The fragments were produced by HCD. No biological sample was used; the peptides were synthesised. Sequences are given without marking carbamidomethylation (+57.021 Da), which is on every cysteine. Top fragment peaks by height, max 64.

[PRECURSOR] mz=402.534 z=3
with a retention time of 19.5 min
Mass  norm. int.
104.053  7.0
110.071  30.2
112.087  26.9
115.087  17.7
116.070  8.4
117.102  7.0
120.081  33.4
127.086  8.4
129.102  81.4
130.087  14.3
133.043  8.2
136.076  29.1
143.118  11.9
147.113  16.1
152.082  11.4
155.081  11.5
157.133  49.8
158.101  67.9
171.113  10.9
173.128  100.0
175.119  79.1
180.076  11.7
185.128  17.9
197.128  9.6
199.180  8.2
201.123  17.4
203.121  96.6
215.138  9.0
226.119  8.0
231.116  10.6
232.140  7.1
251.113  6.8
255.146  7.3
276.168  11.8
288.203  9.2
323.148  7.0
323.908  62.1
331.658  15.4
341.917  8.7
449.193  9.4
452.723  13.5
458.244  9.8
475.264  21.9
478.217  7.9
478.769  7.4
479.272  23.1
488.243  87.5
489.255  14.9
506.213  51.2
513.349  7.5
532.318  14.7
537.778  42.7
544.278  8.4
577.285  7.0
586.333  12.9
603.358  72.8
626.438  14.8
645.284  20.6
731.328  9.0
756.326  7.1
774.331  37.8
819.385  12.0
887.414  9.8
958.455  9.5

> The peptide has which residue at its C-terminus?
Arginine, R.

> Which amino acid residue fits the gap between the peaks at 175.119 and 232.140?
The separation is 57.021, consistent with glycine (G) at residue mass 57.021.

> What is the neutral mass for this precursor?
(m/z − 1.00728) × 3 = 1204.580 Da.

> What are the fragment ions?
175.12 y(1); 232.14 y(2); 449.19 y(4); 506.21 y(5); 331.66 y(6)^2; 452.72 y(8)^2; 488.24 y(9)^2; 537.78 y(10)^2; 231.12 b(2); 544.28 b(5); 645.28 y(6)-17; 323.15 y(6)-17^2; 774.33 y(7)-17; 887.41 y(8)-17; 958.46 y(9)-17; 203.12 a(2); 104.05 M immonium; 112.09 R-17 immonium; 133.04 C(cam) immonium

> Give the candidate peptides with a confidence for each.
MVALERGGCGR
Estimated probability: 99%

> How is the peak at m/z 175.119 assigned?
Peak at m/z 175.119, assigned y(1): the last residue (R), charge 1+.

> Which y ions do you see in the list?
y1, y2, y4, y5, y6, y8, y9 and y10.

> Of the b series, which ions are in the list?
b2 and b5.